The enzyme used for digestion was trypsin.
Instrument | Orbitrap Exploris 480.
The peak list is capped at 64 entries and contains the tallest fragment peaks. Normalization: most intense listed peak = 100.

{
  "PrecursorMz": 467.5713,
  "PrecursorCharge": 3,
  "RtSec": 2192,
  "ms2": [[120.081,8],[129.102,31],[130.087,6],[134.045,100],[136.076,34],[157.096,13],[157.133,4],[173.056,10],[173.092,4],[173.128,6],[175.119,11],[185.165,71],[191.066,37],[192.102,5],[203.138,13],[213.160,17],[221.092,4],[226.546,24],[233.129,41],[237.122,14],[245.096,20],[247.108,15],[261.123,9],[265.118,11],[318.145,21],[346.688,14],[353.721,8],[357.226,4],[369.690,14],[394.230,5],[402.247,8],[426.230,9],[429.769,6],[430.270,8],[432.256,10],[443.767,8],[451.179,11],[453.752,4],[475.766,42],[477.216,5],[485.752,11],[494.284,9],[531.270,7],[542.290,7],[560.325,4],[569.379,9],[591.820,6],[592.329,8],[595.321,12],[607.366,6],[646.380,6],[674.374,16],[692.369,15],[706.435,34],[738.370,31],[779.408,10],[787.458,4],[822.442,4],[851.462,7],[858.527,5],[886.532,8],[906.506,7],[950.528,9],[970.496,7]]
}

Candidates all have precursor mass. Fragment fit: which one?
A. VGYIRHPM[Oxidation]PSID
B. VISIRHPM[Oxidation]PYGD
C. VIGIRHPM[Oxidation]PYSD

Answer: B (VISIRHPM[Oxidation]PYGD). Matching b and y ions: 4 for A, 10 for B and 2 for C.

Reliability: 0.99
Peak annotations: y1 (134.045) | y2 (191.066) | y4 (451.179) | b2 (213.160) | b5 (569.379) | b6 (706.435) | b6(2+) (353.721) | b7(2+) (402.247) | b8 (950.528) | b8(2+) (475.766) | y2-H2O (173.056) | a2 (185.165) | YG internal (221.092) | PY-CO internal (233.129) | PM[Oxidation] internal (245.096) | PY internal (261.123) | PYG internal (318.145) | SIR internal (357.226) | SIRH internal (494.284) | imm(Y) (136.076)